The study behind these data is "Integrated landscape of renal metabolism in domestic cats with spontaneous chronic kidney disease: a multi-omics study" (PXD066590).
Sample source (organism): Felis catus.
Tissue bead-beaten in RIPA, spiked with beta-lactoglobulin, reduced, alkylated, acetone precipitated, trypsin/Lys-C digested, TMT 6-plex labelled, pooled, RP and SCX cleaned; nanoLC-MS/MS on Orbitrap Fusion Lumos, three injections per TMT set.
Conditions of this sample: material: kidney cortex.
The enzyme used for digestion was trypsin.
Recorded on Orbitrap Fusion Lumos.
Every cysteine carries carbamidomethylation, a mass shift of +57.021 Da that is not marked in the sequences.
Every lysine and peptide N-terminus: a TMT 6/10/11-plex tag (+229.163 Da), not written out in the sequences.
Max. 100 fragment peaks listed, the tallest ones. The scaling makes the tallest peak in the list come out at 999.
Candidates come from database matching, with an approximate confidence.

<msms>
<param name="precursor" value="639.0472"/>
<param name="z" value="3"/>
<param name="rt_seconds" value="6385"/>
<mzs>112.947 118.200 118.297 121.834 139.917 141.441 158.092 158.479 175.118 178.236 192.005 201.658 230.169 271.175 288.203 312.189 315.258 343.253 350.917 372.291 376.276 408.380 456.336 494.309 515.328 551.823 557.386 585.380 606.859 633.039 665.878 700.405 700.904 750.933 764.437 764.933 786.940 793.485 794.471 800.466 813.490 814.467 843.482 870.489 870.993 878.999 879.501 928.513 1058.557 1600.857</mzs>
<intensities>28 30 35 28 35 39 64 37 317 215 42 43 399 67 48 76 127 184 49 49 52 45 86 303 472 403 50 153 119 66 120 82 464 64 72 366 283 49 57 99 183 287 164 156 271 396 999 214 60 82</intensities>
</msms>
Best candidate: IIELDDKDQVIR (99%)
Modifications: only the fixed ones
Formula: C79[13C]8H149N19[15N]2O26
Calculated monoisotopic mass: 1914.1192 Da
Bonds covered: 9 of 11
From protein: gamma-butyrobetaine dioxygenase (BBOX1, A0ABI7XT10)
Residues: 277-288
Measured neutral mass: 1914.120 Da
Fragment annotation:
y1+: 175.118
y2+: 288.203
y4+: 515.328
y6++: 494.309
y7++: 551.823
y9++: 665.878
y11++: 786.940
b1+: 343.253
b2+: 456.336
b3+: 585.380
b5+: 813.490
b6+: 928.513
b8++: 700.904
b9++: 764.933
b10++: 814.467
y1-NH3+: 158.092
y2-NH3+: 271.175
a1+: 315.258
a3+: 557.386
precursor-H2O+++: 633.039
intact tag: 230.169